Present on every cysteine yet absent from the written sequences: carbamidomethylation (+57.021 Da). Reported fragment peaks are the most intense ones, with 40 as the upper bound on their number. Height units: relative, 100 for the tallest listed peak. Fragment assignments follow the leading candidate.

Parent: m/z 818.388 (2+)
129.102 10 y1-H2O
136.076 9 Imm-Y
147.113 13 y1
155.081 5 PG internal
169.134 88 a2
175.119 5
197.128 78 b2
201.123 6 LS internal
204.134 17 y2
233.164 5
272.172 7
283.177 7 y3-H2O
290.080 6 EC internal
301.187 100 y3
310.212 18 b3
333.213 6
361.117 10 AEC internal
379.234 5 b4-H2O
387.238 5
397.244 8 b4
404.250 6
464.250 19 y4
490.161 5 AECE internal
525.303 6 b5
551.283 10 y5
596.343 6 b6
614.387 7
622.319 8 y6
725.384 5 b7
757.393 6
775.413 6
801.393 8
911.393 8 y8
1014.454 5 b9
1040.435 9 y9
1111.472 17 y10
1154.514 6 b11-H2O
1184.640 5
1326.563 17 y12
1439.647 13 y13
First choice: PVLSQAECEASYPGK
Probability: 99%
Other possibilities: n/a
Explained intensity: 89%; Taxon: Homo sapiens; Observed mass: 1634.761 Da; Residues the ladder does not order: P1-V2, C8-E9

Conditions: Sample species: Homo sapiens. Sample details: clinical group: histologically normal; time: adult; material: pancreas; extract: basic reversed-phase peptide fractionation; method: basic reversed-phase fractionation, LTQ Orbitrap Elite; fraction: 20. Fragmentation | HCD.